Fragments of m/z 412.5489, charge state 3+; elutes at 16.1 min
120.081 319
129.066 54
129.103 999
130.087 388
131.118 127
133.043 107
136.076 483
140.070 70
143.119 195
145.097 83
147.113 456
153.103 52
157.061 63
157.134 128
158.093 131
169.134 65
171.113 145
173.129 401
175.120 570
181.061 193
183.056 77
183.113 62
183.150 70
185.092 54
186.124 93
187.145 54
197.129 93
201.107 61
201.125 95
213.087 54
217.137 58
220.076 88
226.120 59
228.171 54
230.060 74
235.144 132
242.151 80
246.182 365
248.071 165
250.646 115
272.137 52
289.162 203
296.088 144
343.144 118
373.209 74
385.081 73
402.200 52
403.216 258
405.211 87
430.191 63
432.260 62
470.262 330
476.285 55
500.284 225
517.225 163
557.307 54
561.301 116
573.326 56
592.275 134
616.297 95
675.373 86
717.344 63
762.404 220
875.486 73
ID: IC(cam)SISGKEDVK - 98%
Mods: carbamidomethylation on C2; Molecular formula: C51H90N14O19S; Calculated monoisotopic mass: 1234.6227 Da; Mass error: +1.7 ppm; Share of listed intensity explained: 29%; Precursor neutral mass: 1234.625 Da; Order not fixed by the main ion series: I1-S3, G6-D9
Fragment assignments:
- 147.113: y1
- 246.182: y2
- 675.373: y6
- 762.404: y7
- 875.486: y8
- 129.103: y1-18
- 130.087: y1-17
- 228.171: y2-18
- 343.144: b3-18
- 133.043: Imm-C(cam)

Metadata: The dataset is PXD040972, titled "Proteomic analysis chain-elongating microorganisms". Recorded for this sample: organism: Clostridium kluyveri-dominated enrichment culture; material: cell pellet; medium: mineral medium. Proteolysis: trypsin. Data were collected with HCD fragmentation on Q Exactive.